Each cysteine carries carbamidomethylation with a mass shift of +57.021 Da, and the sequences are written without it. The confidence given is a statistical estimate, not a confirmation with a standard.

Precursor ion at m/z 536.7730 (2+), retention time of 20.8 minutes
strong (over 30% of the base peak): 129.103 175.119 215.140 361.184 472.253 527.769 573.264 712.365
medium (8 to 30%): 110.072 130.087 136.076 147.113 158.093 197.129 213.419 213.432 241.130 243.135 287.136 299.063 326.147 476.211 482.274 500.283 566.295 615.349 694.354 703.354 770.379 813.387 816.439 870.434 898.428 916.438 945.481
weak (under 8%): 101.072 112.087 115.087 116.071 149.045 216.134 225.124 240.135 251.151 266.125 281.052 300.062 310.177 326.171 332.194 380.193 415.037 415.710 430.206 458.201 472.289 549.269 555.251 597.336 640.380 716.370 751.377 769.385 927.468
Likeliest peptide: EITRPN(+0.98)GER
Confidence in the match: near certain
Mods: deamidation on N6
Backbone bonds with an ion: 7 of 8
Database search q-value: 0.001
Protein match: Zinc finger MYM-type protein 3 (ZMYM3, Q14202)
Location: 1121-1129
Species: Homo sapiens
Annotated peaks: [(112.087, "imm. R-NH3"), (158.093, "y1-NH3"), (175.119, "y1"), (215.140, "a2"), (225.124, "b2-H2O"), (243.135, "b2"), (287.136, "y5^2+"), (326.171, "b3-H2O"), (361.184, "y3"), (415.710, "y7^2+"), (458.201, "y4-H2O"), (472.253, "y8^2+"), (472.289, "a4"), (476.211, "y4"), (482.274, "b4-H2O"), (500.283, "b4"), (527.769, "prec-H2O^2+"), (555.251, "y5-H2O"), (573.264, "y5"), (597.336, "b5"), (694.354, "b6-H2O"), (712.365, "b6"), (751.377, "b7-H2O"), (769.385, "b7"), (813.387, "y7-NH3"), (870.434, "a8"), (898.428, "b8")]

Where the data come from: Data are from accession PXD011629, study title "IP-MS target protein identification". Sample details: material: SDS-PAGE gel band of immunoprecipitate; treatment: immunoprecipitation with monoclonal antibody; extract: antibody pull-down, in-gel digest. Protein cleavage by trypsin. Ions fragmented via HCD.